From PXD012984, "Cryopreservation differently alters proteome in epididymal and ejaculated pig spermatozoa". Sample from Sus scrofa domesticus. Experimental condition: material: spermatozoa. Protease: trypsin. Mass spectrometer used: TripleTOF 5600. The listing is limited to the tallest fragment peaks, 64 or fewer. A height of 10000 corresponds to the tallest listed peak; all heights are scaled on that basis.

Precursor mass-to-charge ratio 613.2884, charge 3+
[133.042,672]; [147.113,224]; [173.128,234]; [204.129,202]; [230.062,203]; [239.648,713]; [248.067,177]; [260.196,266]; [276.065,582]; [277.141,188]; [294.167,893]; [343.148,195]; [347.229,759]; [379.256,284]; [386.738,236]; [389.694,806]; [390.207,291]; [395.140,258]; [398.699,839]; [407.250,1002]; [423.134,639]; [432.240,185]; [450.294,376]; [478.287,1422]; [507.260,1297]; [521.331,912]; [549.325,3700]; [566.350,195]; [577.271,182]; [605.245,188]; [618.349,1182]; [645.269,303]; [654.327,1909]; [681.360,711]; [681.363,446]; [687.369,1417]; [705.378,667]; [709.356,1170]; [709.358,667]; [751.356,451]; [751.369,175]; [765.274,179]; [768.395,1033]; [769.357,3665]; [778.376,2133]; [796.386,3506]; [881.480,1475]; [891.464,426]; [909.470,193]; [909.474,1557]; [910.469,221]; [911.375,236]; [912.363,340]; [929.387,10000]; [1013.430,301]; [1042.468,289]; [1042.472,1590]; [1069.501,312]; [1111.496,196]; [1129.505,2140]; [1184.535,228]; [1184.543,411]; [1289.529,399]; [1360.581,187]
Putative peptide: RHLAAC[Carbamidomethyl]SLC[Carbamidomethyl]DFC[Carbamidomethyl]SLK
Estimated probability: 99%
Alternative assignments: n/a
Elemental formula: C76H124N24O23S3; Monoisotopic mass: 1836.8433 Da; Error: +0.0 ppm; Cleavages seen: 13 of 14; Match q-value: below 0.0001; Order not shown by the fragments: R1-H2
Peak identities: 147.11: y(1), 260.20: y(2), 347.23: y(3), 507.26: y(4), 654.33: y(5), 769.36: y(6), 929.39: y(7), 1042.47: y(8), 1129.51: y(9), 1289.53: y(10), 645.27: y(10)++, 1360.58: y(11), 294.17: b(2), 407.25: b(3), 204.13: b(3)++, 478.29: b(4), 239.65: b(4)++, 549.33: b(5), 709.36: b(6), 796.39: b(7), 398.70: b(7)++, 909.47: b(8), 1069.50: b(9), 1184.54: b(10), 911.38: y(7)-H2O, 912.36: y(7)-NH3, 1111.50: y(9)-H2O, 277.14: b(2)-NH3, 778.38: b(7)-H2O, 389.69: b(7)-H2O++, 891.46: b(8)-H2O, 379.26: a(3), 450.29: a(4), 521.33: a(5), 681.36: a(6), 768.40: a(7), 881.48: a(8), 276.07: C[Carbamidomethyl]D internal, 395.14: FC[Carbamidomethyl]S internal, 423.13: C[Carbamidomethyl]DF internal, 133.04: immonium C(cam)